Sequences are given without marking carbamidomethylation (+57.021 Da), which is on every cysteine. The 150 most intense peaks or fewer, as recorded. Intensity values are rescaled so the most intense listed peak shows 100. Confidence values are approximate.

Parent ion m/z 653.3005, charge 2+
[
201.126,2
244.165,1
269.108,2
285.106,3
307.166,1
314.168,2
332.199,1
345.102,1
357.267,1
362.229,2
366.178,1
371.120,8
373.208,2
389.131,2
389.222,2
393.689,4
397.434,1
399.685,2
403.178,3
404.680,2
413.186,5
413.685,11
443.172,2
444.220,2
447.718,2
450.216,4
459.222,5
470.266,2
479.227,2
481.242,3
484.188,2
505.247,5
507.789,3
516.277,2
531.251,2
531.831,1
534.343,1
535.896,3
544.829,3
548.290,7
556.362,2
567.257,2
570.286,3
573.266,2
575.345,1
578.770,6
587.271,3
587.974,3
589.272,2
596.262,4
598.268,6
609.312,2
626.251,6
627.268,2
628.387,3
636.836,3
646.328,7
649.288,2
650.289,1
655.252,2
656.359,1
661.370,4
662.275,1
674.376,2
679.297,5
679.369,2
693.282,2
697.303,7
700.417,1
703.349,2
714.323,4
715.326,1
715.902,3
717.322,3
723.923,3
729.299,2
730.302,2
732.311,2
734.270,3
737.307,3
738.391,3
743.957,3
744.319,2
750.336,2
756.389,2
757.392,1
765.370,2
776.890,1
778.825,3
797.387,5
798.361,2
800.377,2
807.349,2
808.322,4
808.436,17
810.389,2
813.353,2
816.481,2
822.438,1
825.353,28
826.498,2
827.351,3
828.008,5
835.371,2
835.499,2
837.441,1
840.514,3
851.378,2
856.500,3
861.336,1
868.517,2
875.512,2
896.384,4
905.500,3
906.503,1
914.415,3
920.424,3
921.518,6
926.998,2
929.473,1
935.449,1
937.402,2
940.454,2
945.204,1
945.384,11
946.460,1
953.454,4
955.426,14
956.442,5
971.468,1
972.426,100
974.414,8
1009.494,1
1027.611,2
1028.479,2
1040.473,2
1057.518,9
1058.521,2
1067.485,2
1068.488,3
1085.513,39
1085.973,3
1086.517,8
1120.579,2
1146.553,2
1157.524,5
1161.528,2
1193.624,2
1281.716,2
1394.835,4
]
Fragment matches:
- b8, 972.43
- b9, 1085.51
- b7, 825.35
- a9, 1057.52
- b9 iso1, 1086.52
- b6, 697.30
- b5, 626.25
- b10++, 578.77
- a5, 598.27
- b6-H2O, 679.30
- b7++, 413.19
- b7-NH3, 808.32
- y4, 481.24
- b9-NH3, 1068.49
- a9 iso1, 1058.52
- b9-H2O, 1067.49
- b7-H2O, 807.35
- y5, 609.31
- int. FLA, 332.20
- int. LDH, 366.18
Suggested sequence: ELDHMAQFLAM [98%]
Modified residues: none | Chemical formula: C57H88N14O17S2 | Mass error: -2.2 ppm | Backbone bonds with an ion: 6 of 10 | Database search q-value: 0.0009 | Measured neutral mass: 1304.586 Da | Specificity: one end was not made by the enzyme

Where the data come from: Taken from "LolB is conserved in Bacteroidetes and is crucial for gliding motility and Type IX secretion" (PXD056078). Sample from Flavobacterium johnsoniae. Protease used: trypsin. Acquired on timsTOF Pro.